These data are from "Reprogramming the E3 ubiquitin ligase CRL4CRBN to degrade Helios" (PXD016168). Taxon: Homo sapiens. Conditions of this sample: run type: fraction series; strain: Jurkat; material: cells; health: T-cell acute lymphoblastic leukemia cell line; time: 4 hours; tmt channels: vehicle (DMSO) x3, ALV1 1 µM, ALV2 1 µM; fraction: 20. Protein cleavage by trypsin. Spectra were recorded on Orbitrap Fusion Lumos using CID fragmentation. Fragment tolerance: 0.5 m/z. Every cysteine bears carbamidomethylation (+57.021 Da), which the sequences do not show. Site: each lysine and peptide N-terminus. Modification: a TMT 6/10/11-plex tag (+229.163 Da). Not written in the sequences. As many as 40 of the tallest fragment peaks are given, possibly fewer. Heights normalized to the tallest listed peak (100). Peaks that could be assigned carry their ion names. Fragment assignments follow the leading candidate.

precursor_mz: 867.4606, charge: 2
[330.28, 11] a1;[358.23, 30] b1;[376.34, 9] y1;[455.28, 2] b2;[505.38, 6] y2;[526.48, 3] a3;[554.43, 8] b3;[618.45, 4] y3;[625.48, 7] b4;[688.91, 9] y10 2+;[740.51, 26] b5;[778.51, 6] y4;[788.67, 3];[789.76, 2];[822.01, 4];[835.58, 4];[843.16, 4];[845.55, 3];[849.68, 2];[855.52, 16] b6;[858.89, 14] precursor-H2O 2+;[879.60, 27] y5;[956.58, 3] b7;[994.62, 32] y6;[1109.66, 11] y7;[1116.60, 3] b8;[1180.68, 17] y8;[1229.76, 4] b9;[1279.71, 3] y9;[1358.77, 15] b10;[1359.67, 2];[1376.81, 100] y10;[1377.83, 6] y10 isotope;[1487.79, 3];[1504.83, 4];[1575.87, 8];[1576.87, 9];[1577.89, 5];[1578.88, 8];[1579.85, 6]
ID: QPVADDTCLEK
Probability correct: 0.99
Mods: only the fixed ones
Mass error: -0.3 ppm
Cleavages seen: 10 of 10
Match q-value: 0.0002
Precursor neutral mass: 1732.907 Da
Residues whose order the peaks leave open: none